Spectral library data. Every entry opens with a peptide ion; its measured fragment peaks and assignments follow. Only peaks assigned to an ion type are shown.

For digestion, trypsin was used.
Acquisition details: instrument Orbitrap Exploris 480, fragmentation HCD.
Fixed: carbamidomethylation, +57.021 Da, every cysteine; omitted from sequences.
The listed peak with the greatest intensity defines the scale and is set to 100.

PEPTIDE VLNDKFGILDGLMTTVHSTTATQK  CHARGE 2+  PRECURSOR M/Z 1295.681
129.102 13 y1-H2O
185.165 7 a2
213.160 12 b2
230.113 7 internal TQ
244.130 4 internal DK
327.201 10 b3
358.171 14 internal NDK
376.219 14 y3
442.227 21 b4
447.255 12 y4
548.300 12 y5
552.316 4 b5-H2O
553.293 5 b5-NH3
570.321 21 b5
649.347 10 y6
699.379 11 b6-H2O
717.392 46 b6
736.382 33 y7
774.415 19 b7
855.431 4 y8-H2O
859.499 7 a8
869.487 4 b8-H2O
870.484 5 b8-NH3
873.443 47 y8
887.496 43 b8
971.498 5 b18++
972.517 14 y9
983.554 4 b9-NH3
1000.582 22 b9
1066.572 6 y20-NH3++
1073.556 19 y10
1075.079 29 y20++
1099.575 6 b21-NH3++
1108.071 7 b21++
1108.566 10 b21++ 13C
1115.607 68 b10
1132.589 8 y21++
1149.598 7 b22-H2O++
1158.584 12 b22++
1174.605 22 y11
1180.607 4 y22-H2O++
1189.610 13 y22++
1213.622 5 b23-H2O++
1214.118 9 b23-NH3++
1222.627 13 b23++
1246.136 5 y23++
1267.686 4 b12-H2O
1285.708 17 b12
1286.688 51 parent-H2O++
1287.181 100 parent-NH3++
1305.640 27 y12
1416.769 9 b13
1418.730 9 y13
1457.734 5 y14-H2O
1475.751 71 y14
1517.814 6 b14
1590.777 31 y15
1685.862 5 y16-H2O
1700.874 5 b16-NH3
1703.875 39 y16
1717.933 8 b16
1816.952 7 y17
1854.992 11 b17
1855.960 13 y18-H2O
1873.971 28 y18
2021.032 18 y19
P(correct): 0.99